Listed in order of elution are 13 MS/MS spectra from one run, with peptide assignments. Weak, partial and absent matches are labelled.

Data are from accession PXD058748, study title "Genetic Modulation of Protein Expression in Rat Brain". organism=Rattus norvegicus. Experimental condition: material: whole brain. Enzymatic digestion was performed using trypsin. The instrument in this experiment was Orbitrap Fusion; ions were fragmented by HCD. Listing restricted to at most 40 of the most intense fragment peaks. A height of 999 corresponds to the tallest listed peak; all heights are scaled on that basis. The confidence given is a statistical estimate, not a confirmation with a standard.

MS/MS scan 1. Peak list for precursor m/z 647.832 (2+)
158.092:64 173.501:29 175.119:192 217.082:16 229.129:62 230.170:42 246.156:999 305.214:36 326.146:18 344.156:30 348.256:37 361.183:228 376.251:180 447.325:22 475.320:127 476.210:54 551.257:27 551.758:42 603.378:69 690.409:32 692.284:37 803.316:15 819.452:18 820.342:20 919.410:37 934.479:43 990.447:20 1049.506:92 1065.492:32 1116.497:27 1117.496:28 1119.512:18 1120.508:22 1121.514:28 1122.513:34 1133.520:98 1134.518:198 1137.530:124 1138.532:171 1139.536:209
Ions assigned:
- 175.119: y1
- 246.156: y2
- 361.183: y3
- 476.210: y4
- 692.284: y6
- 820.342: y7
- 919.410: y8
- 376.251: b1
- 475.320: b2
- 603.378: b3
- 690.409: b4
- 819.452: b5
- 934.479: b6
- 1049.506: b7
- 158.092: y1-NH3
- 229.129: y2-NH3
- 344.156: y3-NH3
- 803.316: y7-NH3
- 348.256: a1
- 447.325: a2
- 217.082: internal-SE
- 305.214: tag ion
Shortlist:
  [TMTpro]-AVQSEDDAR: confident, 99%
Calculated mass: 1293.6485 Da
Cleavages seen: 8 of 8
Protein: MAP kinase-activating death domain protein (Madd, O08873)
Position in protein: 965-973
Species: Rattus norvegicus
Precursor neutral mass: 1293.649 Da

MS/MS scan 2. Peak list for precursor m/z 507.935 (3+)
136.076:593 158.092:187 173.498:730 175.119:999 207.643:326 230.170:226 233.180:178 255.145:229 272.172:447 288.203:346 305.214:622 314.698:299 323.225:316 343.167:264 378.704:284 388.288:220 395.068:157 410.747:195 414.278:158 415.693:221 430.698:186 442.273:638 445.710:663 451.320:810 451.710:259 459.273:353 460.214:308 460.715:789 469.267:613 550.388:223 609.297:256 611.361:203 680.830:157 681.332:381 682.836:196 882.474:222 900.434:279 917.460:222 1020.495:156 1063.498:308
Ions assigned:
- 175.119: y1
- 272.172: y2
- 314.698: y5^2
- 917.460: y7
- 442.273: b1
- 158.092: y1-NH3
- 255.145: y2-NH3
- 611.361: y5-NH3
- 900.434: y7-NH3
- 1063.498: y8-NH3
- 414.278: a1
- 136.076: Imm-Y
- 305.214: tag ion
Shortlist:
  [TMTpro]-HYC[Carbamidomethyl]ESLRPR: confident, 99%
Calculated mass: 1520.7843 Da
Cleavages seen: 5 of 8
Protein: LIM and cysteine-rich domains protein 1 (Lmcd1, Q6AYF2)
Position in protein: 299-307
Species: Rattus norvegicus
Precursor neutral mass: 1520.783 Da

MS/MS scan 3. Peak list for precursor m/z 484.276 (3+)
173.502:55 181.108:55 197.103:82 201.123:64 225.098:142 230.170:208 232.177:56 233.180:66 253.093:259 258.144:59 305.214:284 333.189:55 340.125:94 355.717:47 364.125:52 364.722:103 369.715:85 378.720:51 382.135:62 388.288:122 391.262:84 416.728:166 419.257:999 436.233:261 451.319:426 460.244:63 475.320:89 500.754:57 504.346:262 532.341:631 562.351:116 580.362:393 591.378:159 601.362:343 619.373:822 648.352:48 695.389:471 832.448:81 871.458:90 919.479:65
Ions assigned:
- 451.319: y1
- 580.362: y2
- 695.389: y3
- 832.448: y4
- 416.728: y4^2
- 919.479: y5
- 460.244: y5^2
- 419.257: b1
- 532.341: b2
- 619.373: b3
- 378.720: b4^2
- 871.458: b5
- 436.233: b5^2
- 500.754: b6^2
- 562.351: y2-H2O
- 601.362: b3-H2O
- 369.715: b4-H2O^2
- 391.262: a1
- 504.346: a2
- 591.378: a3
- 197.103: internal-SH-CO
- 201.123: internal-LS
- 225.098: internal-SH
- 253.093: internal-HD
- 340.125: internal-SHD
- 364.125: internal-HDE-H2O
- 382.135: internal-HDE
- 305.214: tag ion
Shortlist:
  [TMTpro]-NLSHDEK[TMTpro]: confident, 99%
Calculated mass: 1449.8073 Da
Cleavages seen: 6 of 6
Protein: Transcription factor A, mitochondrial (Tfam, Q91ZW1)
Position in protein: 190-196
Species: Rattus norvegicus
Precursor neutral mass: 1449.806 Da

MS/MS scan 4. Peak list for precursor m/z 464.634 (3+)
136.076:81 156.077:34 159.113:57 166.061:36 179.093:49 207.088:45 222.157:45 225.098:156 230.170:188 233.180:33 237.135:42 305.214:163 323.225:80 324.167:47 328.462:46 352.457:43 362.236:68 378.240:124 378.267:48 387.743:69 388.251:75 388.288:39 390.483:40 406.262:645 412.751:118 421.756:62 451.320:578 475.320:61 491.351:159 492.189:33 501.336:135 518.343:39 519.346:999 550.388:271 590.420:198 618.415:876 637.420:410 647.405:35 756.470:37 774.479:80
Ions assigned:
- 451.320: y1
- 550.388: y2
- 637.420: y3
- 774.479: y4
- 387.743: y4^2
- 519.346: b2
- 618.415: b3
- 378.240: b4^2
- 421.756: b5^2
- 756.470: y4-H2O
- 501.336: b2-H2O
- 412.751: b5-H2O^2
- 491.351: a2
- 590.420: a3
- 207.088: internal-HS-H2O
- 225.098: internal-HS
- 237.135: internal-VH
- 324.167: internal-VHS
- 305.214: tag ion
Shortlist:
  [TMTpro]-ITVHSVK[TMTpro]: unlikely, 35%
  [TMTpro]-LTVHSVK[TMTpro]: unlikely, 35%
  [TMTpro]-TIVHSVK[TMTpro]: unlikely, 25%
Precursor neutral mass: 1390.880 Da

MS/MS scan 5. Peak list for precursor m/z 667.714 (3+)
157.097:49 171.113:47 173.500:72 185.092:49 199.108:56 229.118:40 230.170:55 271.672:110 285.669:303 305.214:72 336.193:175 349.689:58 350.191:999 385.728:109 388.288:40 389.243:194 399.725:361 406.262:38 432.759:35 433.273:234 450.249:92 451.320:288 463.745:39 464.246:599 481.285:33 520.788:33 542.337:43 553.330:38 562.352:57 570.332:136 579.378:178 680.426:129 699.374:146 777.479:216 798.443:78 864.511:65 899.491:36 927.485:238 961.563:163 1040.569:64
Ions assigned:
- 451.320: y1
- 579.378: y2
- 680.426: y3
- 777.479: y4
- 389.243: y4^2
- 864.511: y5
- 432.759: y5^2
- 961.563: y6
- 481.285: y6^2
- 433.273: b1
- 570.332: b2
- 285.669: b2^2
- 699.374: b3
- 350.191: b3^2
- 798.443: b4
- 399.725: b4^2
- 927.485: b5
- 464.246: b5^2
- 1040.569: b6
- 520.788: b6^2
- 562.352: y2-NH3
- 542.337: a2
- 899.491: a5
- 157.097: internal-PS-CO
- 171.113: internal-PT-CO
- 185.092: internal-PS
- 199.108: internal-PT
- 229.118: internal-EV
- 305.214: tag ion
Shortlist:
  [TMTpro]-QHEVEIPSPTQK[TMTpro]: confident, 99%
Calculated mass: 2000.1188 Da
Cleavages seen: 11 of 11
Precursor neutral mass: 2000.120 Da

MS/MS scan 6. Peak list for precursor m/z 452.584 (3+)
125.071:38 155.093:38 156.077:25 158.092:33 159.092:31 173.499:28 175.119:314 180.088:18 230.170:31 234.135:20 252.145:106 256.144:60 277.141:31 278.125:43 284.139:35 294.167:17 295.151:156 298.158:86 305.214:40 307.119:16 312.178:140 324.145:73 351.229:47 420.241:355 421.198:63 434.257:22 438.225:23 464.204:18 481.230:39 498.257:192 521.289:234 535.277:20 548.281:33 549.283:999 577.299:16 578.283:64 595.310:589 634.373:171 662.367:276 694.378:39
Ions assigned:
- 175.119: y1
- 312.178: y2
- 498.257: y3
- 595.310: y4
- 298.158: y4^2
- 694.378: y5
- 420.241: b1
- 549.283: b2
- 662.367: b3
- 158.092: y1-NH3
- 294.167: y2-H2O
- 295.151: y2-NH3
- 481.230: y3-NH3
- 577.299: y4-H2O
- 578.283: y4-NH3
- 521.289: a2
- 634.373: a3
- 256.144: internal-PW-CO
- 284.139: internal-PW
- 324.145: internal-WH
- 421.198: internal-PWH
- 159.092: Imm-W
- 305.214: tag ion
Shortlist:
  [TMTpro]-DEIVPWHR: confident, 99%
Calculated mass: 1354.7318 Da
Cleavages seen: 7 of 7
Precursor neutral mass: 1354.730 Da

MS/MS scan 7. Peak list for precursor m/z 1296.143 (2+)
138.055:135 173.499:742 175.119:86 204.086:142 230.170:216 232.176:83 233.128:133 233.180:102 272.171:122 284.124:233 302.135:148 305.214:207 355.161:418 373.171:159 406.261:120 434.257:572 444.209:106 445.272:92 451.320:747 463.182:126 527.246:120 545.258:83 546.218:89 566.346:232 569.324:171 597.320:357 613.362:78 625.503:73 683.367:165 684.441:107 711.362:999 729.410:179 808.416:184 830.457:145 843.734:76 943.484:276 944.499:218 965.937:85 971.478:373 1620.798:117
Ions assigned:
- 451.320: y1
- 566.346: y2
- 729.410: y3
- 830.457: y4
- 944.499: y5
- 1620.798: y11
- 434.257: b1
- 597.320: b2
- 711.362: b3
- 808.416: b4
- 971.478: b5
- 406.261: a1
- 569.324: a2
- 683.367: a3
- 943.484: a5
- 444.209: internal-DTIN
- 463.182: internal-PYSD
- 305.214: tag ion
Shortlist:
  [TMTpro]-EYNPYPYSDTINTYDK[TMTpro]: confident, 99%
Calculated mass: 2590.2724 Da
Cleavages seen: 10 of 15
Protein: Cytoplasmic linker associated protein 1 (Clasp1, F1LNQ9)
Position in protein: 1303-1318
Species: Rattus norvegicus
Precursor neutral mass: 2590.271 Da

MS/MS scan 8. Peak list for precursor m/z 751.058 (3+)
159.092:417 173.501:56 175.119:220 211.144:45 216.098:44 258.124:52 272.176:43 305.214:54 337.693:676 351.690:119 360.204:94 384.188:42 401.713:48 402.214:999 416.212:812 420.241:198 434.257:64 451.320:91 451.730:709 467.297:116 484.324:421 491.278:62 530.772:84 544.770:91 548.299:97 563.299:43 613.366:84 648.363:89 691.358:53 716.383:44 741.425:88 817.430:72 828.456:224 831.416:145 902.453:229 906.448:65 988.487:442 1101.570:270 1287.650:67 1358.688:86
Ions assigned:
- 175.119: y1
- 716.383: y6
- 817.430: y7
- 434.257: b1
- 563.299: b2
- 691.358: b3
- 906.448: b5
- 159.092: Imm-W
- 305.214: tag ion
Shortlist:
  [TMTpro]-EEQSQITSQVTGQIGWR: probable, 90%
Calculated mass: 2250.1565 Da
Cleavages seen: 7 of 16
Protein: AP-2 complex subunit mu (Ap2m1, P84092)
Position in protein: 146-162
Species: Rattus norvegicus
Precursor neutral mass: 2250.152 Da

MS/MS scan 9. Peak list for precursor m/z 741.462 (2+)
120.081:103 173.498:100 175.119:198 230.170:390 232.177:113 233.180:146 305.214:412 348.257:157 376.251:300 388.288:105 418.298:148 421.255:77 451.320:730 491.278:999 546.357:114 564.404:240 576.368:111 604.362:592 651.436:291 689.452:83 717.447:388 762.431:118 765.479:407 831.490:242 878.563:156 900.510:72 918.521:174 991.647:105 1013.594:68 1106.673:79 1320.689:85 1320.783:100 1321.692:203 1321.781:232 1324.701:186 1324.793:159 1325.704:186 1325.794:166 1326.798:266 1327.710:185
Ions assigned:
- 451.320: y1
- 564.404: y2
- 651.436: y3
- 765.479: y4
- 878.563: y5
- 991.647: y6
- 1106.673: y7
- 376.251: b1
- 491.278: b2
- 604.362: b3
- 717.447: b4
- 831.490: b5
- 918.521: b6
- 900.510: b6-H2O
- 1013.594: b7-H2O
- 348.257: a1
- 576.368: a3
- 689.452: a4
- 305.214: tag ion
Shortlist:
  [TMTpro]-ADIINSLK[TMTpro]: confident, 99%
Calculated mass: 1480.9110 Da
Cleavages seen: 7 of 7
Protein: Damage-control phosphatase ARMT1 (Armt1, Q6AYT5)
Position in protein: 207-214
Species: Rattus norvegicus
Precursor neutral mass: 1480.909 Da

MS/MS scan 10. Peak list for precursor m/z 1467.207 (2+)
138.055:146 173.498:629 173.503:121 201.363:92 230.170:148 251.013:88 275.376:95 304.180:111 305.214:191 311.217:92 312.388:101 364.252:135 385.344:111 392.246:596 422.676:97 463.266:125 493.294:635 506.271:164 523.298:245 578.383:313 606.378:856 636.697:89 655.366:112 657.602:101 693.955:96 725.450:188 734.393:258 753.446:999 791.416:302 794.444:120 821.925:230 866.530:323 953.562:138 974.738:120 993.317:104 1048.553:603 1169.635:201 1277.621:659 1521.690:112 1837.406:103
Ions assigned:
- 523.298: y5
- 734.393: y8
- 791.416: y9
- 1048.553: y12
- 1277.621: y15
- 1521.690: y17
- 392.246: b1
- 493.294: b2
- 606.378: b3
- 753.446: b4
- 866.530: b5
- 953.562: b6
- 1169.635: b8
- 506.271: y5-NH3
- 364.252: a1
- 578.383: a3
- 725.450: a4
- 305.214: tag ion
Shortlist:
  [TMTpro]-STLFLSTDAGDEDGGDSGLGPGGPPGPR: probable, 90%
Calculated mass: 2932.4011 Da
Cleavages seen: 13 of 27
Protein: SH3 and multiple ankyrin repeat domains protein 1 (Shank1, Q9WV48)
Position in protein: 1258-1285
Species: Rattus norvegicus
Precursor neutral mass: 2932.399 Da

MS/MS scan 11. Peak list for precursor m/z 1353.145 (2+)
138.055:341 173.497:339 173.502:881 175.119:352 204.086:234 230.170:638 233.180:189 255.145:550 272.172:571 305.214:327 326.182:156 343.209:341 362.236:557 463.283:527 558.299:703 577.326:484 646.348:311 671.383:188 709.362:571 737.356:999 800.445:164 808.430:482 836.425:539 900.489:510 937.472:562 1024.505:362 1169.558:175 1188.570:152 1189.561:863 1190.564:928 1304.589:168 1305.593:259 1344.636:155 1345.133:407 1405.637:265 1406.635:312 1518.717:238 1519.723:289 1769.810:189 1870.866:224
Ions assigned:
- 175.119: y1
- 272.172: y2
- 343.209: y3
- 558.299: y5
- 671.383: y6
- 900.489: y8
- 1189.561: y10
- 1304.589: y11
- 1405.637: y12
- 1518.717: y13
- 362.236: b1
- 463.283: b2
- 577.326: b3
- 737.356: b4
- 836.425: b5
- 937.472: b6
- 1024.505: b7
- 255.145: y2-NH3
- 326.182: y3-NH3
- 1169.558: b8-H2O
- 709.362: a4
- 808.430: a5
- 1344.636: p-NH3^2
- 305.214: tag ion
- 1190.564: y10+i
- 1305.593: y11+i
- 1345.133: p-NH3^2+i
- 1406.635: y12+i
- 1519.723: y13+i
Shortlist:
  [TMTpro]-GTNC[Carbamidomethyl]VTSYLTDC[Carbamidomethyl]ETQLSQAPR: confident, 99%
Calculated mass: 2704.2757 Da
Cleavages seen: 17 of 20
Protein: Fatty-acid amide hydrolase 1 (Faah, P97612)
Position in protein: 110-130
Species: Rattus norvegicus
Precursor neutral mass: 2704.275 Da

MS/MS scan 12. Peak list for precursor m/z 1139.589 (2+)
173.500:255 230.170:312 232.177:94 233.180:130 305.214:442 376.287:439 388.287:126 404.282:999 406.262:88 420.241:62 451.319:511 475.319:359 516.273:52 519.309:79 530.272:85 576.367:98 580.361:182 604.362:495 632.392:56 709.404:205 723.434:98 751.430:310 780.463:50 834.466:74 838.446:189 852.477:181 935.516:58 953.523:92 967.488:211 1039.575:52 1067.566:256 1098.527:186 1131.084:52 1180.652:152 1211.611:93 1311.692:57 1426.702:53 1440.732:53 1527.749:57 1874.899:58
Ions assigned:
- 451.319: y1
- 580.361: y2
- 709.404: y3
- 838.446: y4
- 967.488: y5
- 1098.527: y6
- 1211.611: y7
- 1426.702: y9
- 1527.749: y10
- 1874.899: y13
- 404.282: b1
- 475.319: b2
- 604.362: b3
- 751.430: b4
- 852.477: b5
- 953.523: b6
- 1067.566: b7
- 1180.652: b8
- 1311.692: b9
- 1440.732: b10
- 834.466: b5-H2O
- 935.516: b6-H2O
- 376.287: a1
- 576.367: a3
- 723.434: a4
- 1039.575: a7
- 1131.084: p-NH3^2
- 305.214: tag ion
Shortlist:
  [TMTpro]-VAEFTTNLMEEEEK[TMTpro]: confident, 99%
Calculated mass: 2277.1696 Da
Cleavages seen: 13 of 13
Protein: Myosin-9 (Myh9, A0A8J8XU90)
Position in protein: 1022-1035
Species: Rattus norvegicus
Precursor neutral mass: 2277.163 Da

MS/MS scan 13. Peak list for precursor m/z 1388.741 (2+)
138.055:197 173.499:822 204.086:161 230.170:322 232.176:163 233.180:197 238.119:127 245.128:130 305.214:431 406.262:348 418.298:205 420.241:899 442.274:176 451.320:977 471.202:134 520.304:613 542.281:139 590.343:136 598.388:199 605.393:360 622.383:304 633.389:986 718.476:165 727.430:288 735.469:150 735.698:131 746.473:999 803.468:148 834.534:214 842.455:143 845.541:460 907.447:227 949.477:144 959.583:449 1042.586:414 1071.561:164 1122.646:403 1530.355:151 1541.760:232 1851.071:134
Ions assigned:
- 451.320: y1
- 598.388: y2
- 727.430: y3
- 842.455: y4
- 1071.561: y6
- 1541.760: y10
- 406.262: b1
- 520.304: b2
- 633.389: b3
- 746.473: b4
- 845.541: b5
- 959.583: b6
- 1122.646: b7
- 605.393: a3
- 718.476: a4
- 471.202: internal-PQNM
- 305.214: tag ion
Shortlist:
  [TMTpro]-TNLIVNYLPQNMTQDEFK[TMTpro]: confident, 99%
Calculated mass: 2775.4762 Da
Cleavages seen: 13 of 17
Protein: ELAV-like protein (Elavl3, A0A8I6ATM0)
Position in protein: 201-218
Species: Rattus norvegicus
Precursor neutral mass: 2775.467 Da